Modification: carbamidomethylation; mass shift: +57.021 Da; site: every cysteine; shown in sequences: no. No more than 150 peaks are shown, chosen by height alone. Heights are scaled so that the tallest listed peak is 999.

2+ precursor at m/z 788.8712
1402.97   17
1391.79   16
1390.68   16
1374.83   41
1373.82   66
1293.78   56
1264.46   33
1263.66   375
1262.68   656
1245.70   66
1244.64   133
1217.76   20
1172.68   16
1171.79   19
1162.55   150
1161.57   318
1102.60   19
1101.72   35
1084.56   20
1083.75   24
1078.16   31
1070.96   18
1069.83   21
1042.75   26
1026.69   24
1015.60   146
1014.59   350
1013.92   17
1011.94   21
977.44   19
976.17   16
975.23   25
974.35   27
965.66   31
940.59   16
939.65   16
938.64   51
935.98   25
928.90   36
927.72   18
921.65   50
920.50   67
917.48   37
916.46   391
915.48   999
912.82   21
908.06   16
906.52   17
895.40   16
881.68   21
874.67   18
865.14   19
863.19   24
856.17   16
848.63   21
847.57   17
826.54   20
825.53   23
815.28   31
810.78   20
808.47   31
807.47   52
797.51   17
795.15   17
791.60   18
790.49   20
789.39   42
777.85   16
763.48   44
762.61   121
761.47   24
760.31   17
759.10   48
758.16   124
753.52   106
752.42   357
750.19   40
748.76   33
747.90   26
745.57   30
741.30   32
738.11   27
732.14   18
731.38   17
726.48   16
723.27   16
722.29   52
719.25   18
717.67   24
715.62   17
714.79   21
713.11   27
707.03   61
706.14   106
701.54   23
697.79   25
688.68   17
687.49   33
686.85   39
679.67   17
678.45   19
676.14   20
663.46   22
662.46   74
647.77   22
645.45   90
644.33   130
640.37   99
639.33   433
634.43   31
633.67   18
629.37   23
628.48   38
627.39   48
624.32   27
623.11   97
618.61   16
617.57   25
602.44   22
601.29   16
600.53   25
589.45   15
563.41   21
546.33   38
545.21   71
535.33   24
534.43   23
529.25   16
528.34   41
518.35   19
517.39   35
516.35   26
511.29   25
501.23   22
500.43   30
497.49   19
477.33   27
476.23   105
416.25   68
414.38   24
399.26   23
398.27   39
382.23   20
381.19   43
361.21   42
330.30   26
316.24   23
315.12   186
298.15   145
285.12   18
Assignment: WQTFVYIYDADR (confidence 99%)
Modifications: none; Formula: C75H101N17O21; Calculated monoisotopic mass: 1575.7358 Da; Precursor error: -5.0 ppm; Intensity explained: 64%; Cleavages seen: 8 of 11; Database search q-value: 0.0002
Annotated peaks:
  361.21 y3 +ADR
  476.23 y4 +D
  639.33 y5 +Y
  752.42 y6 +I
  915.48 y7 +Y
  1014.59 y8 +V
  1161.57 y9 +F
  1262.68 y10 +T
  315.12 b2 +WQ
  416.25 b3 +T
  563.41 b4 +F
  662.46 b5 +V
  825.53 b6 +Y
  938.64 b7 +I
  1101.72 b8 +Y
  1244.64 y10-H2O
  623.11 y10-H2O^2
  298.15 b2-NH3
  398.27 b3-H2O
  545.21 b4-H2O
  644.33 b5-H2O
  807.47 b6-H2O
  920.50 b7-H2O
  535.33 a4
  634.43 a5
  477.33 y4 isotope
  640.37 y5 isotope
  663.46 b5 isotope
  753.52 y6 isotope
  916.46 y7 isotope
  921.65 b7-H2O isotope
  939.65 b7 isotope
  1015.60 y8 isotope
  1102.60 b8 isotope
  1162.55 y9 isotope
  1263.66 y10 isotope

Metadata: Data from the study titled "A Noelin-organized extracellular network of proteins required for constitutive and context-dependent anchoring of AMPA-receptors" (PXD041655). The study's record names Mus musculus and Rattus norvegicus. Sample conditions: method: Orbitrap Elite, nanoLC-MS/MS, CID top-10, positive; genotype: wild type; treatment: affinity purification with anti-GluA1-4 antibody mix. Protease for the digest: trypsin. Fragmentation by CID. Fragment m/z values are accurate only to about 0.5.